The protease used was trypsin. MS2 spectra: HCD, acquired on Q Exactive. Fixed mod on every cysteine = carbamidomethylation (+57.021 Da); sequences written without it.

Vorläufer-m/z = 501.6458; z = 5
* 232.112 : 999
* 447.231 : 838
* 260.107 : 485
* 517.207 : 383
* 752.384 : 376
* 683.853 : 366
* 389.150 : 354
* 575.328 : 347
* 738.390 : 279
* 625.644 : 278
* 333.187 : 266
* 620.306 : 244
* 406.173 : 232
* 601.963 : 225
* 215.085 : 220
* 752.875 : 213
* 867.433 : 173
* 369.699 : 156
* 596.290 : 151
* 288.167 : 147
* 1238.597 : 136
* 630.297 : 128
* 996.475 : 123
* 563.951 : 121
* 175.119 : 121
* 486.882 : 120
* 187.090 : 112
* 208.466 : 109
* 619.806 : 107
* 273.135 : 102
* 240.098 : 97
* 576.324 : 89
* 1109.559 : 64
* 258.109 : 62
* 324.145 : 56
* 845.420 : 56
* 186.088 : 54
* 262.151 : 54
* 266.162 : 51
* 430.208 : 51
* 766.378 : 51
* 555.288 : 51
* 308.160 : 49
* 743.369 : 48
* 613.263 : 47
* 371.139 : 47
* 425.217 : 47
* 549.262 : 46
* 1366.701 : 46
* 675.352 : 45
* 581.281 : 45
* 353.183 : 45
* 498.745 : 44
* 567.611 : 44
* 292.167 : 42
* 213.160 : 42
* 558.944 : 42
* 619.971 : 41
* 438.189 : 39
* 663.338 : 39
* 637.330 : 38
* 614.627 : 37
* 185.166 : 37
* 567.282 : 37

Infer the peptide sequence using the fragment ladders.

From precursor m/z 501.6458 and charge 5+, the neutral mass comes to 2503.193 Da.

The y-ion series, read from the C-terminus, with a start of 19.018 (water plus a proton):
y1 175.119: +156.101 = R
y2 262.151: +87.032 = S
y3 333.187: +71.036 = A
y4 447.231: +114.044 = N
y5 575.328: +128.097 = K
y6 738.390: +163.062 = Y
y7 867.433: +129.043 = E
y8 996.475: +129.042 = E
y9 1109.559: +113.084 = L/I
y10 1238.597: +129.038 = E
y11 1366.701: +128.104 = K
From the last y ion to the whole peptide (MH+): 1137.50 = an open gap

Stepping through the b ions from the N-terminus, beginning from a proton (1.007):
b2 260.107: +259.100 = a gap that could be C(+57.02) + V, or M + Q
b3 389.150: +129.043 = E
b4 517.207: +128.057 = Q
b5 630.297: +113.090 = L/I

Given the precursor mass, the b ion at 630.297 and the y ion at 1366.701 break bonds that are 508.21 apart: an open gap

Combined: <259.100>EQL<508.21>KELEEYKNASR. These steps give only the mass of each gap. Any L could be I.

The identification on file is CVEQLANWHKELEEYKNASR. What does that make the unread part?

Gap 259.100 -> C(cam)V (259.099)
Gap 508.21 -> ANWH (508.218)
Its calculated mass is 2503.191 Da, and the precursor gives 2503.193.

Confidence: 99%
Ion assignments:
| m/z | ion |
|---|---|
| 232.112 | a2 |
| 447.231 | y4 |
| 260.107 | b2 |
| 517.207 | b4 |
| 752.384 | y12(2+) |
| 683.853 | y11(2+) |
| 389.150 | b3 |
| 575.328 | y5 |
| 738.390 | y6 |
| 625.644 | y15(3+) |
| 333.187 | y3 |
| 601.963 | y14(3+) |
| 867.433 | y7 |
| 369.699 | y6(2+) |
| 288.167 | y5(2+) |
| 1238.597 | y10 |
| 630.297 | b5 |
| 996.475 | y8 |
| 563.951 | y13(3+) |
| 175.119 | y1 |
| 619.806 | y10(2+) |
| 240.098 | internal-EQ-H2O |
| 1109.559 | y9 |
| 258.109 | internal-EQ |
| 324.145 | internal-WH |
| 845.420 | y13(2+) |
| 186.088 | internal-AN |
| 262.151 | y2 |
| 266.162 | internal-HK |
| 430.208 | y4-NH3 |
| 555.288 | y9(2+) |
| 613.263 | b5-NH3 |
| 371.139 | b3-H2O |
| 425.217 | y7-H2O(2+) |
| 1366.701 | y11 |
| 581.281 | internal-WHKE |
| 498.745 | y8(2+) |
| 292.167 | internal-YK |
| 438.189 | internal-NWH |
| 663.338 | y16(3+) |